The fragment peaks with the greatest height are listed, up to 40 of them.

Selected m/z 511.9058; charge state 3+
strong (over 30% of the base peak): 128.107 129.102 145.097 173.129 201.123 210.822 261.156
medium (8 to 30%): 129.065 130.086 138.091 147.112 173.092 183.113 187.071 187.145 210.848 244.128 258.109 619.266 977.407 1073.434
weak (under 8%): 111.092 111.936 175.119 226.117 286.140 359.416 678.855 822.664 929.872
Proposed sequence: VTAGEVDKDDQDNK (good, 90%)
Chemical formula: C61H100N18O28
Calculated monoisotopic mass: 1532.6954 Da
Error: +0.1 ppm
Share of listed intensity explained: 56%
Cleavages seen: 5 of 13
Protein match: Penicillin-binding protein 3 (pbpC, P42971)
Taxon: Bacillus subtilis
Measured neutral mass: 1532.696 Da
Assignments: {"147.112": "y1", "261.156": "y2", "619.266": "y5", "977.407": "y8", "201.123": "b2", "129.102": "y1-H2O", "130.086": "y1-NH3", "244.128": "y2-NH3", "183.113": "b2-H2O", "173.129": "a2", "258.109": "int AGE", "286.140": "int GEV"}

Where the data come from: Sample from Bacillus subtilis subsp. subtilis str. 168. The digesting enzyme was trypsin. MS used: Q Exactive.